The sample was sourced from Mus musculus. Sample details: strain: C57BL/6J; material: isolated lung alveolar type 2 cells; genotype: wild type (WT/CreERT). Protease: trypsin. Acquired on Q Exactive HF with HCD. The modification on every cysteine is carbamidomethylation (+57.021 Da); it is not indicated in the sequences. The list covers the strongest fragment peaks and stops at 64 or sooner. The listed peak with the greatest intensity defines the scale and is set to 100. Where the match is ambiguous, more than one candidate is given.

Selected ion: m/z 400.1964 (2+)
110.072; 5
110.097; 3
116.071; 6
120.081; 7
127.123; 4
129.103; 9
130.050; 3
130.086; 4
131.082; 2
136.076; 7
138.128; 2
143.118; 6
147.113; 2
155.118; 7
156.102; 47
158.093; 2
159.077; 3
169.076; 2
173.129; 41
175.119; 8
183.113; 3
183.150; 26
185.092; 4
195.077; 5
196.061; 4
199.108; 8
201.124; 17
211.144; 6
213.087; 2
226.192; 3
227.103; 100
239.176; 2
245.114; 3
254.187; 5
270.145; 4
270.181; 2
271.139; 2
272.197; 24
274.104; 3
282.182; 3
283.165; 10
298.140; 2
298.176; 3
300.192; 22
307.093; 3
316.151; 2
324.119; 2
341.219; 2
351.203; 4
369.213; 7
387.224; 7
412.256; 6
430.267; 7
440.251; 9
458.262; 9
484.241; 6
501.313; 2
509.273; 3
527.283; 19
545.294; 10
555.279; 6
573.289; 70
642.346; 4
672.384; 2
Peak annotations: [(147.113, "y1 +K"), (412.256, "y4 +PPA"), (129.103, "y1-H2O"), (130.086, "y1-NH3"), (201.124, "y2-NH3"), (298.176, "y3-NH3")]
Matches:
1) EEEPPAK	85%
Calculated mass: 798.3759 Da
Measured neutral mass: 798.378 Da
Order not fixed by the main ion series: P4-A6